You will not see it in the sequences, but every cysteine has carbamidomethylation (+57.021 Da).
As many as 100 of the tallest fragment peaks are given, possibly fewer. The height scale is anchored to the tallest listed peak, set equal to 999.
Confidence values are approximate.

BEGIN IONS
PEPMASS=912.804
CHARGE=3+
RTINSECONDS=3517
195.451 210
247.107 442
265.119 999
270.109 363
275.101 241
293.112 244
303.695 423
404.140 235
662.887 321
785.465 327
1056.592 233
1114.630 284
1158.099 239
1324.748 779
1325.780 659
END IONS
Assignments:
* 785.465 = y7
* 1114.630 = y10
* 1324.748 = y12
* 662.887 = y12 2+
* 1158.099 = y22 2+
* 293.112 = b2
* 275.101 = b2-H2O
* 404.140 = b3-H2O
* 265.119 = a2
* 270.109 = int. PGD
Candidates, best first:
1. EYEPGDTLFTTGTPLDTLFLLAHGK [60%]
Observed mass: 2735.390 Da

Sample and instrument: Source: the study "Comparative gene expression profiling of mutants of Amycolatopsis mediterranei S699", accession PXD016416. The sample was taken from Amycolatopsis mediterranei S699. Conditions of this sample: material: cells. Protein cleavage by trypsin. The data come from Q Exactive.